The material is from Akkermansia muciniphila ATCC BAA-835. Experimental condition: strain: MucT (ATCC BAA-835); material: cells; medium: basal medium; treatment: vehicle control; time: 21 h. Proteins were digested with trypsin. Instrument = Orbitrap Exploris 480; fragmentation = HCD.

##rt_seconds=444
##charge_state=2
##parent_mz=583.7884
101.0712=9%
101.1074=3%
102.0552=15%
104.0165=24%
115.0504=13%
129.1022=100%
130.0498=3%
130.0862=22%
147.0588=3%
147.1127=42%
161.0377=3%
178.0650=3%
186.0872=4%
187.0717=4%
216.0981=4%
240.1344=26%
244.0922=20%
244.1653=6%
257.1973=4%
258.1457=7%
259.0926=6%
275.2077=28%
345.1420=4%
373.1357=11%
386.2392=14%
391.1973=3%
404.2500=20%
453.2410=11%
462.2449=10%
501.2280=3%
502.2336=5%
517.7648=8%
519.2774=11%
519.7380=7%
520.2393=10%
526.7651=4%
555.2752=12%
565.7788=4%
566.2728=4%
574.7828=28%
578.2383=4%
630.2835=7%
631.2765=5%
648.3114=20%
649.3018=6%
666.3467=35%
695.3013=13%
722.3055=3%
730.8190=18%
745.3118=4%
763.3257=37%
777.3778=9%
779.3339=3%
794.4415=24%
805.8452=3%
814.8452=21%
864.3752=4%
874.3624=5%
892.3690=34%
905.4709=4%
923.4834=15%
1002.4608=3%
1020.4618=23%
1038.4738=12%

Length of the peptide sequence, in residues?
The peptide is 10 residues long.

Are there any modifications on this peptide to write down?
The answer is no.

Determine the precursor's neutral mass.
1165.562 Da, where the mass equals 2 times (m/z − 1.00728).

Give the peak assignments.
mz,ion
147.1127,y1 +K
275.2077,y2 +K
404.2500,y3 +E
519.2774,y4 +D
666.3467,y5 +F
794.4415,y6 +K
923.4834,y7 +E
462.2449,y7^2
526.7651,y8^2 +E
555.2752,y9^2 +G
115.0504,b2 +GG
244.0922,b3 +E
373.1357,b4 +E
501.2280,b5 +K
763.3257,b7 +FD
892.3690,b8 +E
1020.4618,b9 +K
129.1022,y1-H2O
130.0862,y1-NH3
257.1973,y2-H2O
386.2392,y3-H2O
905.4709,y7-H2O
453.2410,y7-H2O^2
517.7648,y8-H2O^2
630.2835,b6-H2O
631.2765,b6-NH3
745.3118,b7-H2O
874.3624,b8-H2O
1002.4608,b9-H2O
216.0981,a3
345.1420,a4
864.3752,a8
574.7828,prec-H2O^2
187.0717,GE internal
240.1344,EK-H2O internal
258.1457,EK internal
259.0926,EE internal
391.1973,KFD internal
520.2393,EKFD internal
101.1074,Imm-K
102.0552,Imm-E

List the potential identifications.
GGEEKFDEKK (confidence 0.99)

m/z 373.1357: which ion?
m/z 373.1357, ion b4, the first 4 residues (GGEE), charge 1+.